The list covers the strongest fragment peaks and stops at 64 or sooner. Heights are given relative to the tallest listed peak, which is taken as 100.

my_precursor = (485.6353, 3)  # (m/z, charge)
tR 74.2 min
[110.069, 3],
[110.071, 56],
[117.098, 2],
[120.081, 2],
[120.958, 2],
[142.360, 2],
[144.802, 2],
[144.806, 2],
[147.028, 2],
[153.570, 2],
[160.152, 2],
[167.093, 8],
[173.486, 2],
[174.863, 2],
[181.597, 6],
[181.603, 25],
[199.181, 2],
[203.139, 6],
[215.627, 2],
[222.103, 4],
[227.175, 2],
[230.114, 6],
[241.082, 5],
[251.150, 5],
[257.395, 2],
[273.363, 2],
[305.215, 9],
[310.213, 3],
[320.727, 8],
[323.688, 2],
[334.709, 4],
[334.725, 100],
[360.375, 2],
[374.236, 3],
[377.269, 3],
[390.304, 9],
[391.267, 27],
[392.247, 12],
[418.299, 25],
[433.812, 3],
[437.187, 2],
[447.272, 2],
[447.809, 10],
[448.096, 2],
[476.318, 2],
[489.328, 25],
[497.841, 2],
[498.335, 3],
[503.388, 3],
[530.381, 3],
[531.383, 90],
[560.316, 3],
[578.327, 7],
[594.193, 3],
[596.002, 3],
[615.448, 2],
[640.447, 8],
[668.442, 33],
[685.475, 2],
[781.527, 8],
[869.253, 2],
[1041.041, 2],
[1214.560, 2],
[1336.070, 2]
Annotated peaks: y2 at 203.139 | b1 at 418.299 | b2 at 531.383 | b3 at 668.442 | b3(2+) at 334.725 | b4 at 781.527 | b4(2+) at 391.267 | b5(2+) at 447.809 | b6(2+) at 498.335 | b6-H2O(2+) at 489.328 | a1 at 390.304 | a2 at 503.388 | a3 at 640.447 | int. LL-CO at 199.181 | int. LL at 227.175 | int. TQ at 230.114 | int. LH at 251.150 | imm(H) at 110.071 | whole tag at 305.215
Top candidate: [TMTpro]-ILHLLTQEAL (0.99)
Mods: a TMTpro tag on the N-terminus
Calculated monoisotopic mass: 1453.8829 Da
Matched intensity: 73%
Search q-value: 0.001
Protein: Delta-1-pyrroline-5-carboxylate synthase (Aldh18a1, Q9Z110)
Location: 515-524
Species: Mus musculus
Observed mass: 1453.884 Da
Cleavage: one end was not made by the enzyme

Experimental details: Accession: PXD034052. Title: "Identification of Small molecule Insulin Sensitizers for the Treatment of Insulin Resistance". The sample was obtained from Mus musculus. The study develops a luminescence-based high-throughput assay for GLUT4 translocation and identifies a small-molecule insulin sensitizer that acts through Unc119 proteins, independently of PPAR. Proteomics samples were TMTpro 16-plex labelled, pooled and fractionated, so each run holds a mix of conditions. Recorded for this sample: multiplex: pooled TMTpro-16plex channels of mixed experimental conditions. Digestion protease: trypsin. Precursors were fragmented using HCD; instrument: Orbitrap Eclipse.